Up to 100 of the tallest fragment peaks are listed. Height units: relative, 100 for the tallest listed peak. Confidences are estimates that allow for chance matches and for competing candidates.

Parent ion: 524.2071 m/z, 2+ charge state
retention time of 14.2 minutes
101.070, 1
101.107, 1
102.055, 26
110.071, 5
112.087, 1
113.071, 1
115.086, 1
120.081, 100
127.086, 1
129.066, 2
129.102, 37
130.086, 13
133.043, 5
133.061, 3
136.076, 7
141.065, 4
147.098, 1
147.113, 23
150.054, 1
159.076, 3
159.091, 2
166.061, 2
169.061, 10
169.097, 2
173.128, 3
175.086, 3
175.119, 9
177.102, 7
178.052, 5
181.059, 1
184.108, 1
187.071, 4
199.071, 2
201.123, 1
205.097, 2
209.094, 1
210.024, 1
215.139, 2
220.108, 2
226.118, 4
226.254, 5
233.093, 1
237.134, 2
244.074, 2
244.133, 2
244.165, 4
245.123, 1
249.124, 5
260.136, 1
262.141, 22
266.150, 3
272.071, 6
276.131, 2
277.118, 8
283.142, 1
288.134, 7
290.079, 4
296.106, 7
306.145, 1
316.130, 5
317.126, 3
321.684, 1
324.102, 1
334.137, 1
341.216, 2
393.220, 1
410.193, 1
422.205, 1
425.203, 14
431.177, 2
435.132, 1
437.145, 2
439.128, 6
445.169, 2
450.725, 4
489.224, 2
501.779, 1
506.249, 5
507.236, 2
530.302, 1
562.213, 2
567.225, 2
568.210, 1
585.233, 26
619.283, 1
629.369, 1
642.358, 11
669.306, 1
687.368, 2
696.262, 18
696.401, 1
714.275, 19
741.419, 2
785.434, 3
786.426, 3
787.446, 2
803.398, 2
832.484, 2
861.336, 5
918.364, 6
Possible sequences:
  EGFEC[+57.0215]YDK	very high
Chemical formula: C45H62N10O17S
Precursor error: -1.8 ppm
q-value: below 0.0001
Measured neutral mass: 1046.400 Da
Stretches of unproven order: none
Fragment ions: 120.081 -> immonium F; 129.102 -> y1-H2O; 585.233 -> y4; 102.055 -> a1; 147.113 -> y1; 262.141 -> y2; 714.275 -> y5; 696.262 -> y5-H2O; 425.203 -> y3; 130.086 -> y1-NH3; 169.061 -> b2-H2O; 277.118 -> internal FE; 177.102 -> internal GF-CO; 136.076 -> immonium Y; 296.106 -> internal C[+57.0215]Y-CO; 918.364 -> y7; 272.071 -> internal EC[+57.0215]-H2O; 439.128 -> internal C[+57.0215]YD; 861.336 -> y6; 249.124 -> internal FE-CO; 316.130 -> b3-H2O; 133.043 -> immonium C(cam); 187.071 -> b2; 290.079 -> internal EC[+57.0215]; 159.076 -> a2; 445.169 -> b4-H2O; 205.097 -> internal GF; 437.145 -> internal FEC[+57.0215]; 567.225 -> y4-H2O; 431.177 -> y6^2; 324.102 -> internal C[+57.0215]Y; 334.137 -> b3; 568.210 -> y4-NH3; 101.107 -> immonium K; 306.145 -> a3

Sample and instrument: The protease here was trypsin. Which instrument? Orbitrap Exploris 480.